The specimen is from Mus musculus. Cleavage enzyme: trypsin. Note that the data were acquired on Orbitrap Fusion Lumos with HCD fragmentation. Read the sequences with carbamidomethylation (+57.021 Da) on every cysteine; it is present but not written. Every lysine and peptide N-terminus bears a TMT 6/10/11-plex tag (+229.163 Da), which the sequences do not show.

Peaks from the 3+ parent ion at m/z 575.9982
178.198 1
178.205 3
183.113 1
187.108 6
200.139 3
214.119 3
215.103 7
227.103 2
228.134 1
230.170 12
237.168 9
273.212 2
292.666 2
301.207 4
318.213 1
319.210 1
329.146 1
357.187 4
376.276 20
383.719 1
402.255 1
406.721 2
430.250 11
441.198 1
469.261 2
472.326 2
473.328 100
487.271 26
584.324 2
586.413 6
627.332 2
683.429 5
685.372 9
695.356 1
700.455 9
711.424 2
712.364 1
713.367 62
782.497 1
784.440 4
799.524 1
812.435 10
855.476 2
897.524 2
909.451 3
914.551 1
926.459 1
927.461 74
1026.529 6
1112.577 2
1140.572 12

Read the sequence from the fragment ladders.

Precursor (3+) at m/z 575.9982: neutral mass 1724.973 Da.

y ladder (C-terminus first), start = water + proton (19.018):
y1 376.276: +357.258 = K(+229.16)
y2 473.328: +97.052 = P
y3 586.413: +113.085 = L/I
y4 700.455: +114.042 = N
y5 799.524: +99.069 = V
y6 914.551: +115.027 = D
What remains between the final y ion and the whole peptide (MH+)? 811.43 = a stretch of undetermined residues

Beginning at a proton (1.007), read the b ions from the N-terminus:
b1 301.207: +300.200 = A with the terminal +229.16
b2 430.250: +129.043 = E
b3 487.271: +57.021 = G
b4 584.324: +97.053 = P
b5 713.367: +129.043 = E
b6 812.435: +99.068 = V
b7 927.461: +115.026 = D
b8 1026.529: +99.068 = V
b9 1140.572: +114.043 = N
End of the b ladder to MH+ - H2O: 567.40 = a stretch of undetermined residues

Peptide match AEGPEVDVNLPK; calc. mass 1724.971 Da. The steps do not tell L from I, so the letters chosen there are not shown by the ladders.

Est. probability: 99%
Marked peaks: y2+ 473.328; b7+ 927.461; b5+ 713.367; b3+ 487.271; y1+ 376.276; intact tag 230.170; b9+ 1140.572; b2+ 430.250; b6+ 812.435; a5+ 685.372; y4+ 700.455; y2++ 237.168; internal VD 215.103; internal VD-CO 187.108; b8+ 1026.529; y3+ 586.413; y4-NH3+ 683.429; b1+ 301.207; a6+ 784.440; internal NL-CO 200.139; b7-H2O+ 909.451; internal VN 214.119; y6-NH3+ 897.524; a9+ 1112.577; internal PE 227.103; b4+ 584.324; a1+ 273.212; b3-H2O+ 469.261; a2+ 402.255; y6+ 914.551; y5-NH3+ 782.497; y5+ 799.524; internal DVN 329.146; internal PEVD 441.198; b5-H2O+ 695.356; internal NL 228.134